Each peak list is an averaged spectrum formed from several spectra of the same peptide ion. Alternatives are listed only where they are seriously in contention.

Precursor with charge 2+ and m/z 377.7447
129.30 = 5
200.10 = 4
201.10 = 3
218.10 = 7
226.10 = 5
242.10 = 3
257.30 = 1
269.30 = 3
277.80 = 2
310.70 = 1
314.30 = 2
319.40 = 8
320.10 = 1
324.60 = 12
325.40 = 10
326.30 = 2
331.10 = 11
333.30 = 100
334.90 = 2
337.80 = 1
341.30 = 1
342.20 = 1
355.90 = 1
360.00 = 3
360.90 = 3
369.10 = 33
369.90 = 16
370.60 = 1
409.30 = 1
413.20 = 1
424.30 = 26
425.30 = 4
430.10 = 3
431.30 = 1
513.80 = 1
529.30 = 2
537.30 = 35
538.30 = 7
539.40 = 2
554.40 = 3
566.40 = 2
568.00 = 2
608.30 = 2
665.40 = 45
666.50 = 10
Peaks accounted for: 200.10 (y2-H2O) | 218.10 (y2) | 226.10 (b2) | 331.10 (y3) | 333.30 (b6++) | 369.10 (p-H2O++) | 424.30 (b4) | 425.30 (b4 13C) | 529.30 (y5) | 537.30 (b5) | 538.30 (b5 13C) | 665.40 (b6) | 666.50 (b6 13C)
Sequence: KPVVLQA
Est. probability: 0.99
Elemental formula: C35H63N9O9 | Monoisotopic mass: 753.4749 Da | Share of listed intensity explained: 74% | Protein: Cytosol non-specific dipeptidase (pepD, P15288) | Residues: 69-75 | Protein's organism: Escherichia coli | Order taken from the database: K1-P2

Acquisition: Sample source (organism): Escherichia coli. Fragmentation: CID. MS2 resolution: low (0.5 m/z tolerance).